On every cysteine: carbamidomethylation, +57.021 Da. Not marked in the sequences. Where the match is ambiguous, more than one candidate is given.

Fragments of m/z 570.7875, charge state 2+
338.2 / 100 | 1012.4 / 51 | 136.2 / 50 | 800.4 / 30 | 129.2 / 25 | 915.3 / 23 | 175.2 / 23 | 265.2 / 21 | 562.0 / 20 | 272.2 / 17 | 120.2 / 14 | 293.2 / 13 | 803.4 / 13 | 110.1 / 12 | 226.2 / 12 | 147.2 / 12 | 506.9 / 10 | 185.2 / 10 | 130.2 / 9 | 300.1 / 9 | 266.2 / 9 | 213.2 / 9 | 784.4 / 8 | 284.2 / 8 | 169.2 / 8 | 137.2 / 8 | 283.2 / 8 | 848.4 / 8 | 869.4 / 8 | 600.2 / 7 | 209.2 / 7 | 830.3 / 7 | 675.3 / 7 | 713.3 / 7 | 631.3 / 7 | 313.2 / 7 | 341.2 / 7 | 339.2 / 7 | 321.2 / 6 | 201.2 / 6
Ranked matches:
1) KPDSLFDYR: favoured, 65%
2) KPDSIFDYR: outside chance, 30%
Precursor neutral mass: 1139.560 Da
Annotation for the first candidate: imm. F 120.2; imm. Y 136.2; y1 175.2; b2-NH3 209.2; b2 226.2; a3 313.2; y2-NH3 321.2; y2 338.2; b3 341.2; y8^2 506.9; p-H2O^2 562.0; y4 600.2; y5 713.3; y6 800.4; b7 803.4; y7 915.3; y8 1012.4

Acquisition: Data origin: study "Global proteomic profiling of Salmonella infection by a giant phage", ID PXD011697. The sample under study is from Salmonella phage SPN3US. Recorded for this sample: material: cells; medium: M9CA medium with glucose. The protein sample was treated with trypsin for digestion. Source instrument: Orbitrap Fusion Lumos. Low-resolution MS/MS; allow 0.5 m/z on fragment masses.